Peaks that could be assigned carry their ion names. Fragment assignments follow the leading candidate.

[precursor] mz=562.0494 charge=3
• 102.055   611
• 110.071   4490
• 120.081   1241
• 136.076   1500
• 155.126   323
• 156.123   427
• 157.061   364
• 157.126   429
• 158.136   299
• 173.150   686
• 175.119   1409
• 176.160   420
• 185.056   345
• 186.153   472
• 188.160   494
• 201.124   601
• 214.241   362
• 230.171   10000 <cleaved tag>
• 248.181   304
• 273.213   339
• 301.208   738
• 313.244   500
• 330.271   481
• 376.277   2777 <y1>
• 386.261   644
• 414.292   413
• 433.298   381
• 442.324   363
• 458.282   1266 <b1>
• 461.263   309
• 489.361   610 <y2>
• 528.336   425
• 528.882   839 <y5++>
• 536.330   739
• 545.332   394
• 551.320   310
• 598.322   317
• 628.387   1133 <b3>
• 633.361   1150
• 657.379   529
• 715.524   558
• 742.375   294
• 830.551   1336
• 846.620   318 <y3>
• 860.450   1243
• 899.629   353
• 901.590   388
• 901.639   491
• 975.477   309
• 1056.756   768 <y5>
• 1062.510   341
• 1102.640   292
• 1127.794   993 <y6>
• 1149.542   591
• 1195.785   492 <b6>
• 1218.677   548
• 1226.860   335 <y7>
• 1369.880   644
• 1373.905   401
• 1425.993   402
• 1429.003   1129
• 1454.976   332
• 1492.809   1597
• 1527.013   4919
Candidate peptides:
* [TMT6plex]-K[Succinyl]VAPLK[TMT6plex]IK[TMT6plex] | probable, 90%
PTMs: a TMT 6/10/11-plex tag on the N-terminus, succinylation on K1, a TMT 6/10/11-plex tag on K6 and a TMT 6/10/11-plex tag on K8; Chemical formula: C71[13C]12H145N14[15N]3O18; Calculated monoisotopic mass: 1683.1267 Da; Error: -0.2 ppm; Intensity explained: 33%; Bond coverage: 6 of 7; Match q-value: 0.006; Protein: Chromodomain-helicase-DNA-binding protein 4 (CHD4, Q14839); Position in protein: 290-297; Observed mass: 1683.126 Da

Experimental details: The sample originates from Homo sapiens. Sample details: strain: iPSC line with NKX2-1 GFP and SFTPC tdTomato reporters; material: iPSC-derived alveolar epithelial type 2 cells; genotype: doxycycline-inducible KRAS G12D in AAVS1; extract: whole proteome; tmt mix: doxycycline vs vehicle. Digestion was done with trypsin. Analysis was carried out on Q Exactive HF-X. These are deconvoluted peaks, so an ion of higher charge, the precursor included, can appear at its 1+ m/z.